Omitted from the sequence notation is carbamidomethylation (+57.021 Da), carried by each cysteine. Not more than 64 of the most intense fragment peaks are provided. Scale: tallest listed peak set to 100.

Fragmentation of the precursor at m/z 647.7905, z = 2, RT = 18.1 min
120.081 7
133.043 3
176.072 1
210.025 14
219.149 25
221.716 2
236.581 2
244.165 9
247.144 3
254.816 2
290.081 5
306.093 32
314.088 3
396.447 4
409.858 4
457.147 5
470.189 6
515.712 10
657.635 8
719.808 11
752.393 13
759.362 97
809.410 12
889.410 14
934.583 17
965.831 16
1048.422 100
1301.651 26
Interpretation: FVCEGQSNEPK 90%
Chemical formula: C54H83N15O20S; Mass error: +0.4 ppm; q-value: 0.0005; Precursor neutral mass: 1293.566 Da; Order not shown by the fragments: F1-V2, C3-E4, G5-E9, P10-K11
Peak assignments:
- y_2, 244.17
- y_7, 759.36
- y_9, 1048.42
- b_2, 247.14
- y_9-18(2+), 515.71
- a_2, 219.15
- CE internal, 290.08
- imm F, 120.08
- imm C(cam), 133.04

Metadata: Proteins were proteolysed with trypsin. Analysis was carried out on Q Exactive.